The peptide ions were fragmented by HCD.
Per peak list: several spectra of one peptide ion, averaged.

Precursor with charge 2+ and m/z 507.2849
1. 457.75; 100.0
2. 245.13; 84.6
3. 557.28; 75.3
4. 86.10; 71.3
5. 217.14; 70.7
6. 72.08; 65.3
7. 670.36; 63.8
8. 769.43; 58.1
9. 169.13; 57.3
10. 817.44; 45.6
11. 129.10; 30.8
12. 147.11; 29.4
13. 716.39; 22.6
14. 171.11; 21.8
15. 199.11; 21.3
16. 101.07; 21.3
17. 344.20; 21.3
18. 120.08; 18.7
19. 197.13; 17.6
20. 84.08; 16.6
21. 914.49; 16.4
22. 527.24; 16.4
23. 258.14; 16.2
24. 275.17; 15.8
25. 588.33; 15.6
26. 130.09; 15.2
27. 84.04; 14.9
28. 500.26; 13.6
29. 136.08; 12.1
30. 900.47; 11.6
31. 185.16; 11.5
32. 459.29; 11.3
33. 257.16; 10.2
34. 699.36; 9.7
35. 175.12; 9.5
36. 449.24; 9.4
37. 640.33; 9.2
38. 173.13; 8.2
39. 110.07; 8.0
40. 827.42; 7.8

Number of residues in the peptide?
Length: 9 residues.

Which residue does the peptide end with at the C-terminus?
K = lysine.

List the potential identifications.
VPTQEAIQK
Assignment confidence: very high

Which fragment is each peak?
ion	m/z
y1	147.11
y2	275.17
y4	459.29
y5	588.33
y6	716.39
y7	817.44
y8	914.49
y8++	457.75
b2	197.13
y1-H2O	129.10
y1-NH3	130.09
y2-H2O	257.16
y2-NH3	258.14
y6-NH3	699.36
y8-NH3++	449.24
a2	169.13
internal PT-CO	171.11
internal PT	199.11
internal PTQEA	527.24
internal PTQEAI	640.33
imm. V	72.08
imm. E-H2O	84.04
imm. K-NH3	84.08
imm. L/I	86.10
imm. Q	101.07

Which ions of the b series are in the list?
b2.

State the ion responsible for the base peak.
The peak at m/z 457.75 belongs to y8++, i.e. the last 8 residues (PTQEAIQK), charge 2+.